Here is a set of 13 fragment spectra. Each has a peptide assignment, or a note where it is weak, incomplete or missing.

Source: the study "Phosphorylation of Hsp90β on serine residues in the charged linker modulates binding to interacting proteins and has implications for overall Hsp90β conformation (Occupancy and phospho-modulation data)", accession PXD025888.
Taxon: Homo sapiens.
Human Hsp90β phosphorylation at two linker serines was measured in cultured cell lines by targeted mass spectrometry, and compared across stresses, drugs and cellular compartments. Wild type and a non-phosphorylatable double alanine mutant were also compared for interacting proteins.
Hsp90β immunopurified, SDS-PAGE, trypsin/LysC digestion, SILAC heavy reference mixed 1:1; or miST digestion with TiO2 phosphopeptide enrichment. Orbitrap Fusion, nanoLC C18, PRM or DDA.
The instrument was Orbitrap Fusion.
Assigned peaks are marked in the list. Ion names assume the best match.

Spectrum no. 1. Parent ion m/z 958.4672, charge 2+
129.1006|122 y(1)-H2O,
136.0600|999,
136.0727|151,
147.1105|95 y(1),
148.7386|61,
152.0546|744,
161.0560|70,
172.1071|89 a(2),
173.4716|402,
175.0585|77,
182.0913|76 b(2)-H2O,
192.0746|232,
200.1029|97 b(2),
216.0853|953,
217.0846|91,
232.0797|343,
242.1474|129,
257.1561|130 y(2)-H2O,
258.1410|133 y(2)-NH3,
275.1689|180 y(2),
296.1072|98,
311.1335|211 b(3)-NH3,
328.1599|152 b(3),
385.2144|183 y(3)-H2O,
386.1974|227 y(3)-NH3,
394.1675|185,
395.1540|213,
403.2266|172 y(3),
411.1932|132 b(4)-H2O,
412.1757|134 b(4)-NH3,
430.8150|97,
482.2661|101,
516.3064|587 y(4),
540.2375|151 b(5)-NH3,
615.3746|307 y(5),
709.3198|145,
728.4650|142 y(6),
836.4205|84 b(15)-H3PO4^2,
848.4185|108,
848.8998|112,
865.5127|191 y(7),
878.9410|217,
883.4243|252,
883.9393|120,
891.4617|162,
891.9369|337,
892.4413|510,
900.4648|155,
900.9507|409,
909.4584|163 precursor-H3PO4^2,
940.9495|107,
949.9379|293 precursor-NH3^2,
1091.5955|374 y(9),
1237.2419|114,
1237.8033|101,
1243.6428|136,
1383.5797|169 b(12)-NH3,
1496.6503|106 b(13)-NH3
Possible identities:
  QAQTQTS(+79.97)PEHLVLQQK | 0.90
  QAQTQT(+79.97)SPEHLVLQQK | 0.10
Modified residues: phosphorylation on S7; Share of listed intensity explained: 37%; Bonds covered: 10 of 15

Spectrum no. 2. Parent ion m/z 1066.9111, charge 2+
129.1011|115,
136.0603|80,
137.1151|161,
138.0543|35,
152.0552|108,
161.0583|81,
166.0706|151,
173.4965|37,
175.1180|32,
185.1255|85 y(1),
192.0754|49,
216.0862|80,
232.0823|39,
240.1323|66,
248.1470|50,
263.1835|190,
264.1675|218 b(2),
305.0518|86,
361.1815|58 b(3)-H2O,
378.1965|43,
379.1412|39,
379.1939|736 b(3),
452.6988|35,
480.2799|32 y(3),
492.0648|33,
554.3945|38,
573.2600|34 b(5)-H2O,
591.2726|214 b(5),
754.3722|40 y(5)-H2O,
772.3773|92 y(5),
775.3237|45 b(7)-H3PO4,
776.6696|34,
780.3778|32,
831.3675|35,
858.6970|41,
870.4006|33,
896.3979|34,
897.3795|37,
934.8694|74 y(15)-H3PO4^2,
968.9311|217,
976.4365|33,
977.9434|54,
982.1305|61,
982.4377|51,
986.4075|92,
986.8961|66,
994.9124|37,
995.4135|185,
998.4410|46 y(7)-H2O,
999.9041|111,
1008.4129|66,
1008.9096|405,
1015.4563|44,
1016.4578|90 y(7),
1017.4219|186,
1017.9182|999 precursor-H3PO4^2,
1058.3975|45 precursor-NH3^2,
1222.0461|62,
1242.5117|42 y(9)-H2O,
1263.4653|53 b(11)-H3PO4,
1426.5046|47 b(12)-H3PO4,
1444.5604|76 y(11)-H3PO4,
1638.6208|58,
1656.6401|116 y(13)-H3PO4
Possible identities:
  R(+10.01)PDPDS(+79.97)DEDEDYER(+10.01)ER(+10.01) | 0.99
Modified residues: a heavy SILAC label on R1, phosphorylation on S6, a heavy SILAC label on R14 and a heavy SILAC label on R16; Share of listed intensity explained: 47%; Bonds covered: 7 of 15

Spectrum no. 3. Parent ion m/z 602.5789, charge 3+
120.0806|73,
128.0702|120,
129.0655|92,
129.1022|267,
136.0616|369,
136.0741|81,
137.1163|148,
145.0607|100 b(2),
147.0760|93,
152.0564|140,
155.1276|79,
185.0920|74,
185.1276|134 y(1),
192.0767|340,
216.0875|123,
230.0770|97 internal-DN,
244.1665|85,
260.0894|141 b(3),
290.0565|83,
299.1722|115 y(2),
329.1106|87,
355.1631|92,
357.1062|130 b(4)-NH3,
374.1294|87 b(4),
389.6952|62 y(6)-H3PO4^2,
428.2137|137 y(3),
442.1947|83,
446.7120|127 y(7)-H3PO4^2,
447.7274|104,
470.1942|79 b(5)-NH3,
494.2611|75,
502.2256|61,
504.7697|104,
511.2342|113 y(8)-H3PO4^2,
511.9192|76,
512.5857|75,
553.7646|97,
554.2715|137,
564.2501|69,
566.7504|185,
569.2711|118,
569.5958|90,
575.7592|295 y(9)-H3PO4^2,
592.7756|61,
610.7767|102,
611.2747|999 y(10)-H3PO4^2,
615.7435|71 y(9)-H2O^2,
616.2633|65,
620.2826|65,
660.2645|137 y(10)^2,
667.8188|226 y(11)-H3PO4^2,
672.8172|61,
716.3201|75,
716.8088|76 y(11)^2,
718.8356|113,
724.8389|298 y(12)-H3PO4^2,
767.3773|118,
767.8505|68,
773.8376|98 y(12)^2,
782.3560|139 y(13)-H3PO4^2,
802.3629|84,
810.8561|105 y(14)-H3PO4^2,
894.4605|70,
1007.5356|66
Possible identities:
  SGDNLAEENS(+79.97)R(+10.01)DENR(+10.01) | 0.99
Modified residues: phosphorylation on S10, a heavy SILAC label on R11 and a heavy SILAC label on R15; Share of listed intensity explained: 45%; Bonds covered: 7 of 14

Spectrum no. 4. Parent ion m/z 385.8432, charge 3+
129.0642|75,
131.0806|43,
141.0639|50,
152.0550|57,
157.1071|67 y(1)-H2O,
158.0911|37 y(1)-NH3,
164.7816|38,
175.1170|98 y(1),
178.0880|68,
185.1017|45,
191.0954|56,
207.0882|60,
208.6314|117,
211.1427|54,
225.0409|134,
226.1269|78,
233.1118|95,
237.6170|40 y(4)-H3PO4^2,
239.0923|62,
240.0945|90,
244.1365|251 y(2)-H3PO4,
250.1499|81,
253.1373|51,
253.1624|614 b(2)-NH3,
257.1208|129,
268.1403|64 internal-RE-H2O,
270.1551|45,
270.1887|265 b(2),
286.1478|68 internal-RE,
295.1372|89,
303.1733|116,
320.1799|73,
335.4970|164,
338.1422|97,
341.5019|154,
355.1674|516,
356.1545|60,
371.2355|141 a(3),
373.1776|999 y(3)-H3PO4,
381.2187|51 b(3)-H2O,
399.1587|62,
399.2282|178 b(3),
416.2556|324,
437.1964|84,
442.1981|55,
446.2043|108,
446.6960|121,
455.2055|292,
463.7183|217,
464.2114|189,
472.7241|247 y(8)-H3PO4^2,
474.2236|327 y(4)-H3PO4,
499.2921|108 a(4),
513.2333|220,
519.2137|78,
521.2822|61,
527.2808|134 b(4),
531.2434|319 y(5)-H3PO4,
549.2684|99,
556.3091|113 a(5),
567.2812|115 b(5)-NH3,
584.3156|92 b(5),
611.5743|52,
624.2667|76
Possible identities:
  LREQGTES(+79.97)R | 0.98
Modified residues: phosphorylation on S8; Share of listed intensity explained: 48%; Bonds covered: 5 of 8

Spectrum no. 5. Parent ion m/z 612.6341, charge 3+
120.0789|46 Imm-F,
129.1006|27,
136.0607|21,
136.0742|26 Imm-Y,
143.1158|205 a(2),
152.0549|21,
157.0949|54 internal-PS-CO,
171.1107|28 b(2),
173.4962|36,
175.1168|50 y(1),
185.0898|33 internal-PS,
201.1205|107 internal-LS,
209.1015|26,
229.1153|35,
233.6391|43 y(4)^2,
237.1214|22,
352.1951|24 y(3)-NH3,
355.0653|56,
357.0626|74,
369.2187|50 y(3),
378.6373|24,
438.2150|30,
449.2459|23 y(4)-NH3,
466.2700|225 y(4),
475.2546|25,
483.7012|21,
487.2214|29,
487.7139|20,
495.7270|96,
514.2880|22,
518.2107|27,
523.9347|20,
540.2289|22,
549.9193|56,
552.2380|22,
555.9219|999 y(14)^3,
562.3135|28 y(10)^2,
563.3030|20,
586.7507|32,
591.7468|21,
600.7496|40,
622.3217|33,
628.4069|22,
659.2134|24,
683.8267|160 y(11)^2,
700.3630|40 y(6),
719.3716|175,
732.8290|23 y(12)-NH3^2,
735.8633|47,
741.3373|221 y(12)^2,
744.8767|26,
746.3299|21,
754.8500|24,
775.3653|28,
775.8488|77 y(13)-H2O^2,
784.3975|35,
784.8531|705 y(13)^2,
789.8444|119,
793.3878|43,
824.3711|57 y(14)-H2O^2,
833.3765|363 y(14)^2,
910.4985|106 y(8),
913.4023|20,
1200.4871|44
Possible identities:
  GLPSDY(+79.97)GRPLSFPPPR | 0.95
Modified residues: phosphorylation on Y6; Share of listed intensity explained: 71%; Bonds covered: 10 of 15

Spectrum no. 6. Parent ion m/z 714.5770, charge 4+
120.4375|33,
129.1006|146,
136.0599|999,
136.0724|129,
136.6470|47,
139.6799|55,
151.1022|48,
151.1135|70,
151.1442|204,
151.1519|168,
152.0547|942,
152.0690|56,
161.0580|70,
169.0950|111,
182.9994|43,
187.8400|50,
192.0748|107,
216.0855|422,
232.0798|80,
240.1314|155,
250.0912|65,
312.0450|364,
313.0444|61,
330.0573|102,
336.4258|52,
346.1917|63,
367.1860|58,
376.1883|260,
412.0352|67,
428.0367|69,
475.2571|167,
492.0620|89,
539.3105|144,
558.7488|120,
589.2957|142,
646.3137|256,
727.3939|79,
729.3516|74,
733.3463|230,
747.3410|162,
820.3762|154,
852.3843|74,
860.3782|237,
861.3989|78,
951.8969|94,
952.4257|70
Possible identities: none found

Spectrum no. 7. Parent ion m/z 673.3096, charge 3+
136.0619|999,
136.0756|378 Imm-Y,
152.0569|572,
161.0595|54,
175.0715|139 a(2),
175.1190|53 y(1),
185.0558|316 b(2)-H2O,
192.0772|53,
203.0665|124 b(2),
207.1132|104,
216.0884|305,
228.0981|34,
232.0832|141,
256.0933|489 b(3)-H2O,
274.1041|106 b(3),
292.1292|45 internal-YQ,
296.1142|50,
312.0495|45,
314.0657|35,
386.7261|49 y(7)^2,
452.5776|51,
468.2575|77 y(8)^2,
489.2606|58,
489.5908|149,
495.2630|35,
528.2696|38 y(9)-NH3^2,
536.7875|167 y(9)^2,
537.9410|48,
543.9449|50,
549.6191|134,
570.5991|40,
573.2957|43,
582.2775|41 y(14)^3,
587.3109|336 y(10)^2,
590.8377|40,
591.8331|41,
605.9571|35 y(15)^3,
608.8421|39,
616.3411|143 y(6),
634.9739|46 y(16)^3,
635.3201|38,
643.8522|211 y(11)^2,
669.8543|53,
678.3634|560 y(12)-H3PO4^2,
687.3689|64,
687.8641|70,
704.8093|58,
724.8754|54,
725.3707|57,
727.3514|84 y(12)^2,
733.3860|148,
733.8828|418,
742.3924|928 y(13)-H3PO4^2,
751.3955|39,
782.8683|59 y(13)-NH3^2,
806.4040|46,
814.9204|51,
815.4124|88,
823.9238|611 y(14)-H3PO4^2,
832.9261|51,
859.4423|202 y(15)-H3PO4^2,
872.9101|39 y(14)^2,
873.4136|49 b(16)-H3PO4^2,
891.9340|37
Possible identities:
  DSAYQS(+79.97)ITHYRPVSASR | 0.99
Modified residues: phosphorylation on S6; Share of listed intensity explained: 55%; Bonds covered: 11 of 16

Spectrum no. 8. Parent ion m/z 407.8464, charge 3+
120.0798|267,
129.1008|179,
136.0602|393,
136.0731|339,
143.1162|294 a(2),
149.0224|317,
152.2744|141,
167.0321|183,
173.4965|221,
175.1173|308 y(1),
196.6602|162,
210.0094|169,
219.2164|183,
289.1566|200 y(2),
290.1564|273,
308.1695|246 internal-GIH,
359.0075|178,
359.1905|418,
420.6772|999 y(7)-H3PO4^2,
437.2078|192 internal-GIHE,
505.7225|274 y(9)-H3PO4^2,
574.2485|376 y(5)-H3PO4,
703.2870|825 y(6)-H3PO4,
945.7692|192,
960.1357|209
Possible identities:
  LGIHEDS(+79.97)TNR | 0.85
  LGIHEDST(+79.97)NR | 0.10
Modified residues: phosphorylation on S7; Share of listed intensity explained: 49%; Bonds covered: 2 of 9

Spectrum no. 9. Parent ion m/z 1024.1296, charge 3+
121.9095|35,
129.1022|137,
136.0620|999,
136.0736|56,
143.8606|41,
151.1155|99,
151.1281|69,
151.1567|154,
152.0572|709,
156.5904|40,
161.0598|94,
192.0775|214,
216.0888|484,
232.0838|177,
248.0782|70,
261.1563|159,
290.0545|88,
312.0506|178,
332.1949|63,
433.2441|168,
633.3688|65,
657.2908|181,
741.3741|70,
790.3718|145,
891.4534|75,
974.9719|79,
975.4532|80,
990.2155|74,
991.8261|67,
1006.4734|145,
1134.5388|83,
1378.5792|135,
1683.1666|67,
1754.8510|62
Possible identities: no reliable match

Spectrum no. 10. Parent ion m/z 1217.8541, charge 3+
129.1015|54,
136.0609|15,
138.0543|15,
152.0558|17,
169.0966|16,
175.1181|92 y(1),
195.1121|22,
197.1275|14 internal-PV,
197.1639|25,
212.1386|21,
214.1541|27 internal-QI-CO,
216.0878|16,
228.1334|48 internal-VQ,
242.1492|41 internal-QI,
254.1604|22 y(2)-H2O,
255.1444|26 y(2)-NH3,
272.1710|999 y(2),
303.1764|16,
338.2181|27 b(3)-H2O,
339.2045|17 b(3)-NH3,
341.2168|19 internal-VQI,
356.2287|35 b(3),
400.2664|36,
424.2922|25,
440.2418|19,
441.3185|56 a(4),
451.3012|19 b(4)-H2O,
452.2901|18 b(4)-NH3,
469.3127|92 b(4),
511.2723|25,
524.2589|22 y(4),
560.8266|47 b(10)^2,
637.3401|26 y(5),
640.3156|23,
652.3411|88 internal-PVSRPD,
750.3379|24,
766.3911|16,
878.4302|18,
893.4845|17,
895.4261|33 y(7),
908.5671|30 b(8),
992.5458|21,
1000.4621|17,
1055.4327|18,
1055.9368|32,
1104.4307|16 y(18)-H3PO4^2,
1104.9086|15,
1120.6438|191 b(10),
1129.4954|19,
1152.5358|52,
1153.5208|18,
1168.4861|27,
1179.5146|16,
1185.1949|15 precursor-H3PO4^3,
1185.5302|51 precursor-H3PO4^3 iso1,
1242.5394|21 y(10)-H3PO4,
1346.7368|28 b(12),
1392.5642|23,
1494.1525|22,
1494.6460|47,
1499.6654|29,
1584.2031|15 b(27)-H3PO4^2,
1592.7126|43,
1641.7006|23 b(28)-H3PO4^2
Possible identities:
  KVQIPVSRPDPEPVS(+79.97)DNEEDS(+79.97)YDEEIHDPR | 0.95
Modified residues: phosphorylation on S15 and phosphorylation on S21; Share of listed intensity explained: 72%; Bonds covered: 10 of 29

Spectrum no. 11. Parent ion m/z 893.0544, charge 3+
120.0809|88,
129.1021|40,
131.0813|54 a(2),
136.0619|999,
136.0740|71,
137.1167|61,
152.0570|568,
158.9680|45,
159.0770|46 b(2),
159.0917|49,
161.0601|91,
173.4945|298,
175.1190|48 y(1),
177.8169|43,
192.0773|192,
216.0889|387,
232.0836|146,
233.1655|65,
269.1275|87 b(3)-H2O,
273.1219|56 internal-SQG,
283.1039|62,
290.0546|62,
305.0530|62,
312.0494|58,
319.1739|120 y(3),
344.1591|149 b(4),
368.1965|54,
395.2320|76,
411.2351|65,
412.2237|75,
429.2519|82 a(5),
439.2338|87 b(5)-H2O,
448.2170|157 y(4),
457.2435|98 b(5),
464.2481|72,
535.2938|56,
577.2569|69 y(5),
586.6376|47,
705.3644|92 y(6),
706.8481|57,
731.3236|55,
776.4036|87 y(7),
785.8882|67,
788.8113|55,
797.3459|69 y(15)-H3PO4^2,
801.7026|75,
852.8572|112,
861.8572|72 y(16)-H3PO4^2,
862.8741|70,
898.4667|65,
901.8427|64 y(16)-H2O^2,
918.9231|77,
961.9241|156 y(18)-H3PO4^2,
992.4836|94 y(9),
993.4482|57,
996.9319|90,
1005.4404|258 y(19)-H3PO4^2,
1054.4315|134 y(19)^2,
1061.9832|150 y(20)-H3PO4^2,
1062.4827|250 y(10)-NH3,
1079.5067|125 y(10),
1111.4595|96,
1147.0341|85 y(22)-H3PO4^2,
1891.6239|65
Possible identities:
  ASQGLLSSIENS(+79.97)ESDSSEAKEEGSR | 0.55
  ASQGLLSSIENSES(+79.97)DSSEAKEEGSR | 0.40

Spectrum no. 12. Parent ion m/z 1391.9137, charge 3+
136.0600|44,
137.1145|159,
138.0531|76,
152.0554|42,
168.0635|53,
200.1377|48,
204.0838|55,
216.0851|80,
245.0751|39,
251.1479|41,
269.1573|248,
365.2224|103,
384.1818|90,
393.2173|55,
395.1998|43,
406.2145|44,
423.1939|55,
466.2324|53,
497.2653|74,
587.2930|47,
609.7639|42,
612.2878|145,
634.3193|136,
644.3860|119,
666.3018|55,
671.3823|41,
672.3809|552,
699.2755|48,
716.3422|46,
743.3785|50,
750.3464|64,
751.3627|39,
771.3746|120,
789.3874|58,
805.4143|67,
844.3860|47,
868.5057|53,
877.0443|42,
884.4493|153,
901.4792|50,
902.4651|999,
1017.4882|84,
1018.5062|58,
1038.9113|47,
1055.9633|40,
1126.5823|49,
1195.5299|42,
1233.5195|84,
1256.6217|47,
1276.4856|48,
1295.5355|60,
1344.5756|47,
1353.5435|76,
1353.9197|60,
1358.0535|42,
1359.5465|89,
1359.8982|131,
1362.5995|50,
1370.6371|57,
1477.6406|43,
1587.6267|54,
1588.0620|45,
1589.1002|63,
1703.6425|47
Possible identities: no confident match

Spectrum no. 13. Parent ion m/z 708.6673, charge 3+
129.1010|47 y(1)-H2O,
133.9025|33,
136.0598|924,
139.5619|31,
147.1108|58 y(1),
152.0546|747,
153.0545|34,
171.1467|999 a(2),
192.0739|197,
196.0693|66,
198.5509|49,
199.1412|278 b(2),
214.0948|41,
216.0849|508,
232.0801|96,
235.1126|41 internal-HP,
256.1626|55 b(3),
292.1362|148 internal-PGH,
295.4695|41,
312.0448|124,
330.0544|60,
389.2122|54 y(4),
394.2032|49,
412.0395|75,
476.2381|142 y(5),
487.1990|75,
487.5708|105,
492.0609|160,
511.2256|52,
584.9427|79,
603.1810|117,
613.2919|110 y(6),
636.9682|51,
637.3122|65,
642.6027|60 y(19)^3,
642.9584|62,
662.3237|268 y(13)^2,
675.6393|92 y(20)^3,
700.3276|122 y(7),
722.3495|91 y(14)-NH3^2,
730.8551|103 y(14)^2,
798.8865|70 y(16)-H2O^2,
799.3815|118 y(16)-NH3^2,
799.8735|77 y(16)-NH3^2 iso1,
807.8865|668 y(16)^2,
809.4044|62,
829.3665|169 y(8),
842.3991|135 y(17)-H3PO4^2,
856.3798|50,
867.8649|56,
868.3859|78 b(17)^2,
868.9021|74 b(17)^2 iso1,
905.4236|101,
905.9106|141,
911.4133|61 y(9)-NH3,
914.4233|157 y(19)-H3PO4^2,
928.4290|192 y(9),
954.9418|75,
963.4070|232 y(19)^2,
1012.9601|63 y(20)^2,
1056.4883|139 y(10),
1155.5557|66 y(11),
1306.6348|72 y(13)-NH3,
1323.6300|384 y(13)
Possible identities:
  VVGSS(+79.97)PGHPAVQVESHSGGQK | 0.95
Modified residues: phosphorylation on S5; Share of listed intensity explained: 56%; Bonds covered: 15 of 20